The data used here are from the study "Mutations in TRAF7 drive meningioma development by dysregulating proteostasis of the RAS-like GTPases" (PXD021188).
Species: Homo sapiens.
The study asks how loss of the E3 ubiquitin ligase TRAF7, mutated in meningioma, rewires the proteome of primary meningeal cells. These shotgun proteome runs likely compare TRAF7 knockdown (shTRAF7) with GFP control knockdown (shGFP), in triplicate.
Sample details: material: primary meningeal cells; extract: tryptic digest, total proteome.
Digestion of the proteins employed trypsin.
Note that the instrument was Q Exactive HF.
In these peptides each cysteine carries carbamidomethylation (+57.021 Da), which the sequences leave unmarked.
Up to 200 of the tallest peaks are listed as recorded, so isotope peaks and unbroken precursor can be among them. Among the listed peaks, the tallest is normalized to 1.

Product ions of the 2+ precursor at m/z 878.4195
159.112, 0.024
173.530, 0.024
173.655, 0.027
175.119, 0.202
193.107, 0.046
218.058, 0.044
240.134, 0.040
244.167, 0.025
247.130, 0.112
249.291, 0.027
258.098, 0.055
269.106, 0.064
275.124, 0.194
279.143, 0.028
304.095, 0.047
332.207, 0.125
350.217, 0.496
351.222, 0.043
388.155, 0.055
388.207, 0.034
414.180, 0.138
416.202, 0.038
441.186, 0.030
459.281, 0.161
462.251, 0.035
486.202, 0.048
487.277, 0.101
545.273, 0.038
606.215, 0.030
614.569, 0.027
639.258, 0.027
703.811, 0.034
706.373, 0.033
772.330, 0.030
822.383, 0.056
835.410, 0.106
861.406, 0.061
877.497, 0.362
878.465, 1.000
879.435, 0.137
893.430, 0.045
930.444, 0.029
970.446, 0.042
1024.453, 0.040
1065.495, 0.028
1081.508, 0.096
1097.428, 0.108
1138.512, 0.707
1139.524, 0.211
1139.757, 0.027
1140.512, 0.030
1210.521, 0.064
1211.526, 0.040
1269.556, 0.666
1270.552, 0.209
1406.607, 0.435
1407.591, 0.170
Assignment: VLHHMGGMAGLQSMMR
Probability: 0.99
Not ruled out: none
Molecular formula: C72H122N24O19S4 | Error: +2.5 ppm | Explained intensity: 57% | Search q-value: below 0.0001 | Organism: Homo sapiens | Observed mass: 1754.824 Da
Fragment assignments: 1138.512 y11 | 1269.556 y12 | 350.217 b3 | 1406.607 y13 | 1139.524 y11 iso1 | 1270.552 y12 iso1 | 175.119 y1 | 275.124 int HH | 459.281 a4 | 332.207 b3-H2O | 247.130 int HH-CO | 487.277 b4 | 1081.508 y10 | 269.106 int HM | 822.383 y7 | 893.430 y8 | 351.222 b3 iso1 | 1024.453 y9 | 703.811 y13++ | 388.207 int LHH | 772.330 y14++